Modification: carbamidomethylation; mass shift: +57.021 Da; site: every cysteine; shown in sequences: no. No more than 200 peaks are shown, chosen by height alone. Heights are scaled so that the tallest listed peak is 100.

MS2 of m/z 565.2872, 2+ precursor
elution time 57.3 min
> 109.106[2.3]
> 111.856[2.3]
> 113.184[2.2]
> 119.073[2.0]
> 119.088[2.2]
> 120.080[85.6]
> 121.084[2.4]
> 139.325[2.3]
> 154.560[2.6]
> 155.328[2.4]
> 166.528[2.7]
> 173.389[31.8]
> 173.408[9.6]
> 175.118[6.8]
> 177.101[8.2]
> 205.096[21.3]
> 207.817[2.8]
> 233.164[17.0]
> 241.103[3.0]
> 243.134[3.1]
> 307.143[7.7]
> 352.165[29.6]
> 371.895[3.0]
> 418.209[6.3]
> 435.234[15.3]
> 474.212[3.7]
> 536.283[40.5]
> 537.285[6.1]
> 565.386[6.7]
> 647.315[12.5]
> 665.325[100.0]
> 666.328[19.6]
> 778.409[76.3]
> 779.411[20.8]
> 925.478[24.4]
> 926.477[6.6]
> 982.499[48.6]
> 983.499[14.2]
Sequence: FGFIETPYR (99%)
Matched intensity: 84% | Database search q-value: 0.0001 | Protein: DNA-directed RNA polymerase subunit beta (rpoB, A0A0D8FWV3) | Measured neutral mass: 1128.560 Da | Residues the ladder does not order: P7-Y8
Matched peaks:
y1	175.118
y3	435.234
y4	536.283
y5	665.325
y6	778.409
y7	925.478
y8	982.499
b2	205.096
b3	352.165
y3-NH3	418.209
y5-H2O	647.315
a2	177.101
int. IE	243.134
imm. F	120.080
imm. F iso1	121.084
y4 iso1	537.285
y5 iso1	666.328
y6 iso1	779.411
y7 iso1	926.477
y8 iso1	983.499

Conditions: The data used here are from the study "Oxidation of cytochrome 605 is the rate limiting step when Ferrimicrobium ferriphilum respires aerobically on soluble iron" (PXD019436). Material from Ferrimicrobium acidiphilum DSM 19497 was analysed. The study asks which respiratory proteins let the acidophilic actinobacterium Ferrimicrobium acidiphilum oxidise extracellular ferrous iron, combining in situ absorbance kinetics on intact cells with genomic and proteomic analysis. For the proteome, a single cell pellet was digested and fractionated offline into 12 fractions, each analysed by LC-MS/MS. The sample: run type: fraction series; strain: DSM 19497; material: cells; fraction: basic reverse phase fraction 12. The protein sample was treated with trypsin for digestion. Instrument = Orbitrap Fusion; fragmentation = HCD.